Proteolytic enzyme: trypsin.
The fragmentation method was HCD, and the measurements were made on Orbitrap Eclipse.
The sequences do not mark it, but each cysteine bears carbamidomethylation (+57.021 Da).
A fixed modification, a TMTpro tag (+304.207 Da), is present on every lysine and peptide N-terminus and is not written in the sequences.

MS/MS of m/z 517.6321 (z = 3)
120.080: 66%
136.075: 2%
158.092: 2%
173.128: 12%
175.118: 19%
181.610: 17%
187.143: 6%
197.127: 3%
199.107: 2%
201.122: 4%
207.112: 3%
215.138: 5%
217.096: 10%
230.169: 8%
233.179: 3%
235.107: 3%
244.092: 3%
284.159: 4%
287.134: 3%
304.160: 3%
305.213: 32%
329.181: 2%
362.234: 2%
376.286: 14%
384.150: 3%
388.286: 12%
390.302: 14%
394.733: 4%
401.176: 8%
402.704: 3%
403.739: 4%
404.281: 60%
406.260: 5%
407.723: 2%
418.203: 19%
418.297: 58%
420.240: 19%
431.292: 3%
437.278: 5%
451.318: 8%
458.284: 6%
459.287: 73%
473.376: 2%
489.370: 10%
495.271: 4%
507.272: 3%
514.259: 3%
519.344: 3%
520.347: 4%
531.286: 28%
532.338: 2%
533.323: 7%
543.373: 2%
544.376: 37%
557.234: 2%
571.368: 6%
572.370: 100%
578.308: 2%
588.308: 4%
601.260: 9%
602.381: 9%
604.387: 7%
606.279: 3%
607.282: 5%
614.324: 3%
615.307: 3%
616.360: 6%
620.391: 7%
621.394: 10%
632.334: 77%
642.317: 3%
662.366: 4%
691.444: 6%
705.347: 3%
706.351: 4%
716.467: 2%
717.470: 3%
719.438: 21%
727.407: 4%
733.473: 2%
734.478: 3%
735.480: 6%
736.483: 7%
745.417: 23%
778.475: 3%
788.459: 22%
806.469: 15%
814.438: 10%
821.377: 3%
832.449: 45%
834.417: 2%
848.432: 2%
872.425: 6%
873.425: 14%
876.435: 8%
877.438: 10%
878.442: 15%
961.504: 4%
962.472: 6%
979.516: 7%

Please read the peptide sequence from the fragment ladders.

The uncharged mass of the precursor at m/z 517.6321 (3+) is 1549.874 Da.

Starting from water plus a proton (19.018), the y series reads from the C-terminus:
y1 175.118: +156.100 = R
y2 304.160: +129.042 = E
y3 418.203: +114.043 = N
y4 531.286: +113.083 = L/I
y5 632.334: +101.048 = T
y6 745.417: +113.083 = L/I
y7 832.449: +87.032 = S
y8 979.516: +147.067 = F
Final y -> MH+: 571.37 = a gap (residues unknown)

The b series goes from the N-terminus, and its starting value is a proton (1.007):
b2 459.287: +458.280 = possibly G + P, after taking off the terminal +304.21 (order not shown)
b3 572.370: +113.083 = L/I
b4 719.438: +147.068 = F
b5 806.469: +87.031 = S

These singly charged ions give only part of the sequence: [gap 458.280]LFSLTLNER. I and L are not distinguished.

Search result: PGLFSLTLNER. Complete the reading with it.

[TMTpro]-PG accounts for the 458.280 gap (calc. 458.281).
Whole peptide: calculated 1549.879 Da, measured 1549.874.

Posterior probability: 99%
Fragment ions: 120.080 immonium F, 158.092 y1-NH3+, 173.128 internal-SL-CO, 175.118 y1+, 187.143 internal-LT-CO, 197.127 internal-LT-H2O, 201.122 internal-SL, 207.112 internal-FS-CO, 215.138 internal-LT, 217.096 internal-FS-H2O, 235.107 internal-FS, 244.092 internal-NE, 287.134 y2-NH3+, 304.160 y2+, 305.213 whole tag, 329.181 internal-TLN, 401.176 y3-NH3+, 407.723 y7-H2O++, 418.203 y3+, 431.292 a2+, 459.287 b2+, 514.259 y4-NH3+, 531.286 y4+, 544.376 a3+, 572.370 b3+, 614.324 y5-H2O+, 615.307 y5-NH3+, 632.334 y5+, 691.444 a4+, 719.438 b4+, 727.407 y6-H2O+, 745.417 y6+, 778.475 a5+, 788.459 b5-H2O+, 806.469 b5+, 814.438 y7-H2O+, 832.449 y7+, 961.504 y8-H2O+, 979.516 y8+